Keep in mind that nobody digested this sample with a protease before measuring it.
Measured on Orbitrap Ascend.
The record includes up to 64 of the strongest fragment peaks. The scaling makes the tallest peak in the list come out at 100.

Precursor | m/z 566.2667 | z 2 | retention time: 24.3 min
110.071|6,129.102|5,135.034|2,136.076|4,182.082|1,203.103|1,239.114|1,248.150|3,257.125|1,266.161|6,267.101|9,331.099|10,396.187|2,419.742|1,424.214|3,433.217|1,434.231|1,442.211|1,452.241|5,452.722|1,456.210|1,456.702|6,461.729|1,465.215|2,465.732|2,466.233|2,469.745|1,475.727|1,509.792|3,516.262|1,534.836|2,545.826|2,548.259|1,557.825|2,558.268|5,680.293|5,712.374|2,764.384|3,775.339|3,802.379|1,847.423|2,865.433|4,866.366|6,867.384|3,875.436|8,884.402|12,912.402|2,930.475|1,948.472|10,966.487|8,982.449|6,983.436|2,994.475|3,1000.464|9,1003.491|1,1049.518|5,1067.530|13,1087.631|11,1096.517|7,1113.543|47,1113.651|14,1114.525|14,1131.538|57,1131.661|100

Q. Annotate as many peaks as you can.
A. 267.101: y2 +TM[Oxidation], 680.293: y6, 866.366: y7 +W, 994.475: y8 +K, 266.161: b2 +HK, 452.241: b3 +W, 764.384: b6 +PTN, 865.433: b7 +T, 433.217: b7(2+), 966.487: b8 +T, 203.103: y2-CH4SO, 802.379: y7-CH4SO, 930.475: y8-CH4SO, 248.150: b2-H2O, 434.231: b3-H2O, 847.423: b7-H2O, 424.214: b7-H2O(2+), 948.472: b8-H2O, 110.071: immonium H

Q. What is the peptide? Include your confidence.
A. HKWPTNTTM[Oxidation]
P(correct): 99%
Competing matches: none close
Probably co-isolated: QQYSREHAL [z=2] - 257.125: b2, 712.374: y6, 875.436: y7, 1000.464: b8, 1003.491: y8